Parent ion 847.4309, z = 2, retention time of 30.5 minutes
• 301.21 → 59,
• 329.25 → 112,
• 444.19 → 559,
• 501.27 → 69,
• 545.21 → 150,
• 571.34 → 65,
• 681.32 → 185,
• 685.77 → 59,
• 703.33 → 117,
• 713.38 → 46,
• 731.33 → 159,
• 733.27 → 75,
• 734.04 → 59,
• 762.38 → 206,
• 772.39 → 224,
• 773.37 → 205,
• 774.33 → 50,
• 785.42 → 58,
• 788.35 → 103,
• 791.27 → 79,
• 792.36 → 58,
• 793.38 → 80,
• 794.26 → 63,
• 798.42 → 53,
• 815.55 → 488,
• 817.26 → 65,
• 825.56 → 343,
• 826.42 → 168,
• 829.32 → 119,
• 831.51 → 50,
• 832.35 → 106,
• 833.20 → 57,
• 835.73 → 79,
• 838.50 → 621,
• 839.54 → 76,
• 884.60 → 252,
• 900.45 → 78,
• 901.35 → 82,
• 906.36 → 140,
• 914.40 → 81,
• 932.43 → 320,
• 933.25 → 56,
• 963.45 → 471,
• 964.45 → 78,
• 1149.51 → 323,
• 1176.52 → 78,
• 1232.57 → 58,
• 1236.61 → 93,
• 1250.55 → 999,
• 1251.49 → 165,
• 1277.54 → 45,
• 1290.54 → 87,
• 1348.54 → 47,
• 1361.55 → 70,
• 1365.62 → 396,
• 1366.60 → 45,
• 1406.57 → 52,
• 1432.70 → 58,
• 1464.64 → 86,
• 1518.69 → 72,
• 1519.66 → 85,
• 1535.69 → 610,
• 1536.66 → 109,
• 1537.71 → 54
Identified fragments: [(762.38, "y7"), (906.36, "y9"), (963.45, "y10"), (1149.51, "y11"), (1250.55, "y12"), (1365.62, "y13"), (329.25, "b1"), (444.19, "b2"), (545.21, "b3"), (731.33, "b4"), (788.35, "b5"), (932.43, "b7"), (1176.52, "b9"), (1290.54, "b10"), (1361.55, "b11"), (1432.70, "b12"), (1519.66, "b13"), (501.27, "y5-NH3"), (831.51, "y8-H2O"), (832.35, "y8-NH3"), (1232.57, "y12-H2O"), (1348.54, "y13-NH3"), (713.38, "b4-H2O"), (914.40, "b7-H2O"), (301.21, "a1"), (703.33, "a4"), (838.50, "precursor-H2O(2+)"), (833.20, "y8-NH3 iso1"), (933.25, "b7 iso1"), (964.45, "y10 iso1"), (1251.49, "y12 iso1"), (1366.60, "y13 iso1")]
Putative peptide: [TMT6plex]-VDTWGGSPFNAASR
P(correct): 99%
Modified residues: a TMT 6/10/11-plex tag on the N-terminus; Theoretical neutral mass: 1692.8423 Da; Cleavages seen: 11 of 13; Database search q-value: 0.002; Protein's organism: Escherichia coli; Measured neutral mass: 1692.847 Da; Cleavage: one end was not made by the enzyme

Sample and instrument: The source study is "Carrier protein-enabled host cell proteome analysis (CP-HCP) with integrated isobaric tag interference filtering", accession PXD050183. The sample was prepared from Escherichia coli. Conditions of this sample: strain: DH5-alpha; material: cell lysate digest; medium: LB broth. Cleavage enzyme: trypsin. Precursors were fragmented using CID; instrument: Orbitrap Fusion. Fragment m/z values are accurate only to about 0.5.